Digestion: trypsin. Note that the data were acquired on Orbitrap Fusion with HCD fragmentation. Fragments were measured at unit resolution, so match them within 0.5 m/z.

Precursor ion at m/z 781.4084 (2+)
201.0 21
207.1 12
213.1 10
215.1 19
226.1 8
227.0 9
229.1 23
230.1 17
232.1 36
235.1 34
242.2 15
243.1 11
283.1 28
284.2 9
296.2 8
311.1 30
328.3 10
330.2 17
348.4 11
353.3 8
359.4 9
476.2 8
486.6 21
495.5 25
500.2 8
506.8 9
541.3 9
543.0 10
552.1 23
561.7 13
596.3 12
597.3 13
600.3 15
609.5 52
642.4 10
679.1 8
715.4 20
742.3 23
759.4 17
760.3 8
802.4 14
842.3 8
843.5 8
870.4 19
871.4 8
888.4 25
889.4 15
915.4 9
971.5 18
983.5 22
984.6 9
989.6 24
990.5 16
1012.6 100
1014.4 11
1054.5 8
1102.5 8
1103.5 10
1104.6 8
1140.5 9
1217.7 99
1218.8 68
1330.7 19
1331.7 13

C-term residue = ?
N (asparagine).

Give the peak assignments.
232.1 is y2 +VN | 235.1 is b2 +YA | 348.4 is b3 +L | 476.2 is b4 +K | 759.4 is b7 +PDA | 888.4 is b8 +E | 495.5 is b9++ +T | 1102.5 is b10 +L | 1217.7 is b11 +D | 609.5 is b11++ | 1330.7 is b12 +I | 715.4 is b13++ +V | 215.1 is y2-NH3 | 328.3 is y3-NH3 | 330.2 is b3-H2O | 742.3 is b7-NH3 | 870.4 is b8-H2O | 207.1 is a2 | 971.5 is b9-H2O or y9-H2O | 989.6 is y9 or b9 | 760.3 is b7 isotope | 871.4 is b8-H2O isotope | 889.4 is b8 isotope | 1218.8 is b11 isotope | 1331.7 is b12 isotope

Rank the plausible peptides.
YALKPDAETLDIVN (almost certain, 98%)

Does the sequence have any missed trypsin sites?
It has none.

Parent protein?
(thale cress) hypothetical protein (At3g17020, A0A384KJY5), residues 78 to 91.

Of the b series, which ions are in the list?
b2, b3, b4, b7, b8, b9, b10, b11, b12 and b13.

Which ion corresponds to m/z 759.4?
The annotation at m/z 759.4 is b7, which stands for the first 7 residues (YALKPDA), charge 1+.